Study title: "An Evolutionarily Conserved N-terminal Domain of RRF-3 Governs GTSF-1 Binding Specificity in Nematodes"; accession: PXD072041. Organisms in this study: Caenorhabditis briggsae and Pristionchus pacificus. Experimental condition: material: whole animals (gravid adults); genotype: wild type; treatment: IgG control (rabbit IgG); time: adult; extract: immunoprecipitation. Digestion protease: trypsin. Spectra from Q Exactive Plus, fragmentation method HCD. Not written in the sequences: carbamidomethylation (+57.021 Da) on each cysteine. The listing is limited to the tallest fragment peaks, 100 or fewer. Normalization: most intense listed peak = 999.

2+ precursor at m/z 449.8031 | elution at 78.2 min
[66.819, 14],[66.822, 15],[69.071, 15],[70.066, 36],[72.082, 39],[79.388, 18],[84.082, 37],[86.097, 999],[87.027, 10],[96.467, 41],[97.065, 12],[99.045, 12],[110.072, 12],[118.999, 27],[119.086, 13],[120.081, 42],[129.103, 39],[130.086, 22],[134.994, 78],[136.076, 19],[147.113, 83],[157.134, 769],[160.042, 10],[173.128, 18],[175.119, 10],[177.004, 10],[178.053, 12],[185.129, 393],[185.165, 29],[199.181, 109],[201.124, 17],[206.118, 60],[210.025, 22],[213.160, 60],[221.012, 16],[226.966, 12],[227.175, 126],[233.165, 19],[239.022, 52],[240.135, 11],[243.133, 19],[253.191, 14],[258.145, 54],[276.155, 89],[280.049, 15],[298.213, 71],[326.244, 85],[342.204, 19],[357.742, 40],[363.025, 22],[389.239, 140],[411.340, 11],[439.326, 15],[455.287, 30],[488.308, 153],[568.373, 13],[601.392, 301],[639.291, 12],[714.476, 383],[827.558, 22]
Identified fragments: y1 +K = 147.113, y2 +E = 276.155, y3 +I = 389.239, y4 +V = 488.308, y5 +L = 601.392, y6 +I = 714.476, y6^2 = 357.742, y7 +L = 827.558, b2 +AL = 185.129, b3 +I = 298.213, y1-18 = 129.103, y1-17 = 130.086, y2-18 = 258.145, a2 = 157.134, LV-28 internal = 185.165, LI-28 internal = 199.181, LV internal = 213.160, LI internal = 227.175, IE internal = 243.133, ILV internal = 326.244, VIE internal = 342.204, LILV internal = 439.326, LVIE internal = 455.287, imm. V = 72.082, imm. K-17 = 84.082, imm. L/I = 86.097
First choice: ALILVIEK, secure
PTMs: none
Theoretical neutral mass: 897.5899 Da
Error: +1.9 ppm
Bond coverage: 7 of 7
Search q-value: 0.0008
Organism: Pristionchus pacificus
Observed mass: 897.592 Da
Order not fixed by the main ion series: none